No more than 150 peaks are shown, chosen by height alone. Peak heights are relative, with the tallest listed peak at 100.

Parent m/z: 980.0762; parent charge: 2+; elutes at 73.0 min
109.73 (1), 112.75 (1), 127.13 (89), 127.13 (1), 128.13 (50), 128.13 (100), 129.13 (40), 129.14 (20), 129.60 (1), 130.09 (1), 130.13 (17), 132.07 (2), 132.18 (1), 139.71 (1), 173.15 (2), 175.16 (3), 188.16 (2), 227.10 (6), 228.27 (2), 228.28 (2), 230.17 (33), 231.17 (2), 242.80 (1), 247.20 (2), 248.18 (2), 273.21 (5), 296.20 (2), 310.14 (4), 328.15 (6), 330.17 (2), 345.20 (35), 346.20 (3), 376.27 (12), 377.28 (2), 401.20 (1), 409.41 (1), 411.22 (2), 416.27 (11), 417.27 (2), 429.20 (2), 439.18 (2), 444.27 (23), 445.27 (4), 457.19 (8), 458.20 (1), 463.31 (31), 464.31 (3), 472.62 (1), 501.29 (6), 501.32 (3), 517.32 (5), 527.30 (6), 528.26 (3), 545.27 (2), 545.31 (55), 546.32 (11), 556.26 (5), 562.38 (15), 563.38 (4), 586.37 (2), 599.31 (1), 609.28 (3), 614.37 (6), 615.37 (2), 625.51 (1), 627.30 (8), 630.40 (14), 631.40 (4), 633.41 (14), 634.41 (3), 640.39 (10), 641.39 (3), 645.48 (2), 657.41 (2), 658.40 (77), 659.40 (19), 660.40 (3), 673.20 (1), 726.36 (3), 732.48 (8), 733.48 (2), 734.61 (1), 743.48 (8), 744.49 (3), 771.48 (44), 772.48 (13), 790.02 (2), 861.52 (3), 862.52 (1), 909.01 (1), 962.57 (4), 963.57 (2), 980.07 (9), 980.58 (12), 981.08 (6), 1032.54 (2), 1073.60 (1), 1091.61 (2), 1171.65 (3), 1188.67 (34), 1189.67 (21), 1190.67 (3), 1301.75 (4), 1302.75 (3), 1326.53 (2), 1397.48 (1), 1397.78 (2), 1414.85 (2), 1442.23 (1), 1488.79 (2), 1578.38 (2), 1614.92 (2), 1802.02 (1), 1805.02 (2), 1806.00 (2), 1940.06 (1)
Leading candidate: [+229.1629]-DVTLIPETEVAVSK[+229.1629]
Confidence in the match: high, 99%
Modified residues: a TMT 6/10/11-plex tag on the N-terminus and a TMT 6/10/11-plex tag on K14 | Elemental formula: C82[13C]8H153N17[15N]2O28 | Calculated monoisotopic mass: 1958.1342 Da | Explained intensity: 90% | Bond coverage: 13 of 13 | Protein's organism: Oryctolagus cuniculus | Observed mass: 1958.138 Da
Identified fragments:
m/z 127.13: reporter
m/z 127.13: reporter
m/z 128.13: reporter
m/z 128.13: reporter
m/z 129.13: reporter
m/z 129.14: reporter
m/z 130.13: reporter
m/z 227.10: internal-PE
m/z 230.17: intact tag
m/z 231.17: intact tag M+1
m/z 310.14: internal-PET-H2O
m/z 328.15: internal-PET
m/z 330.17: internal-TEV
m/z 345.20: b1
m/z 346.20: b1 M+1
m/z 376.27: y1
m/z 377.28: y1 M+1
m/z 401.20: internal-TEVA
m/z 416.27: a2
m/z 417.27: a2 M+1
m/z 444.27: b2
m/z 445.27: b2 M+1
m/z 457.19: internal-PETE
m/z 458.20: internal-PETE M+1
m/z 463.31: y2
m/z 464.31: y2 M+1
m/z 517.32: a3
m/z 527.30: b3-H2O
m/z 545.31: b3
m/z 546.32: b3 M+1
m/z 556.26: internal-PETEV
m/z 562.38: y3
m/z 563.38: y3 M+1
m/z 627.30: internal-PETEVA
m/z 630.40: a4
m/z 631.40: a4 M+1
m/z 633.41: y4
m/z 634.41: y4 M+1
m/z 640.39: b4-H2O
m/z 641.39: b4-H2O M+1
m/z 658.40: b4
m/z 659.40: b4 M+1
m/z 660.40: b4 M+2
m/z 732.48: y5
m/z 733.48: y5 M+1
m/z 743.48: a5
m/z 744.49: a5 M+1
m/z 771.48: b5
m/z 772.48: b5 M+1
m/z 861.52: y6
m/z 862.52: y6 M+1
m/z 962.57: y7
m/z 963.57: y7 M+1
m/z 980.07: precursor²⁺
m/z 980.58: precursor²⁺ M+1
m/z 981.08: precursor²⁺ M+2
m/z 1073.60: y8-H2O
m/z 1091.61: y8
m/z 1188.67: y9
m/z 1189.67: y9 M+1
m/z 1190.67: y9 M+2
m/z 1301.75: y10
m/z 1302.75: y10 M+1
m/z 1397.78: b11

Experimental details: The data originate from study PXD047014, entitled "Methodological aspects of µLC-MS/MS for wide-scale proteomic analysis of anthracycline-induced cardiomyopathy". Derived from Oryctolagus cuniculus. Sample details: strain: New Zealand White; material: left ventricular myocardium; tmt channels: daunorubicin-treated and saline control, 3 animals each. The proteins had been digested by trypsin. Fragment spectra were generated by HCD and measured on Q Exactive.